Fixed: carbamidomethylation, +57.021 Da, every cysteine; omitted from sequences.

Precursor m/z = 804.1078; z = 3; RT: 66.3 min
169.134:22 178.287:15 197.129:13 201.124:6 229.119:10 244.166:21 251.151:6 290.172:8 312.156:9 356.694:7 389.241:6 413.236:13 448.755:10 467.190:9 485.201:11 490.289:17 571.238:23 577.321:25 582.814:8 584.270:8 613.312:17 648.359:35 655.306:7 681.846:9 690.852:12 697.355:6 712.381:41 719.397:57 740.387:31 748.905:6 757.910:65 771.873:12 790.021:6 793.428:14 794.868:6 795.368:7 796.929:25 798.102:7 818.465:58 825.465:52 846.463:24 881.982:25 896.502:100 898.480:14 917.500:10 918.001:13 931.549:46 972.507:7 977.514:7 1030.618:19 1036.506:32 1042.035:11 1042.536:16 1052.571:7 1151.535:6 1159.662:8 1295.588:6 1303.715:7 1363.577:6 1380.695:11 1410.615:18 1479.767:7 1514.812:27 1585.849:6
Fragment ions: 290.172 is y2 | 389.241 is y3 | 490.289 is y4 | 577.321 is y5 | 648.359 is y6 | 719.397 is y7 | 818.465 is y8 | 931.549 is y9 | 1030.618 is y10 | 1159.662 is y11 | 1303.715 is y13 | 1514.812 is y15 | 757.910 is y15^2 | 1585.849 is y16 | 793.428 is y16^2 | 251.151 is b2 | 613.312 is b5 | 712.381 is b6 | 356.694 is b6^2 | 825.465 is b7 | 413.236 is b7^2 | 896.502 is b8 | 448.755 is b8^2 | 582.814 is b11^2 | 1380.695 is b13 | 690.852 is b13^2 | 1479.767 is b14 | 740.387 is b14^2 | 796.929 is b15^2 | 846.463 is b16^2 | 881.982 is b17^2 | 917.500 is b18^2 | 748.905 is y15-18^2 | 681.846 is b13-18^2 | 1052.571 is b21-17^2 | 798.102 is parent-18^3 | 201.124 is int TV | 229.119 is int EV | 485.201 is int PNGSE | 584.270 is int PNGSEV | 918.001 is b18^2 isotope
First choice: HIYAQVIAPNGSEVLVAASTVE(+14.02)K
ID confidence: fairly high, 90%
Next best: none
Mods: methylation on E22
Elemental formula: C108H176N28O34
Mass error: +4.6 ppm
Bonds covered: 17 of 22
Protein: Large ribosomal subunit protein uL18 (rplR, P0C020)
Location: 34-56
Residues whose order the peaks leave open: H1-I2, Y3-Q5, P9-N10, E22-K23

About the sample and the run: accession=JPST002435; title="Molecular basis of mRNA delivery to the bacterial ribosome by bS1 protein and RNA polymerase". The sample material stems from Escherichia coli. Recorded for this sample: fraction: peptide SEC fraction 8. Proteins were subjected to digestion with trypsin. Acquisition: HCD on Orbitrap Fusion Lumos.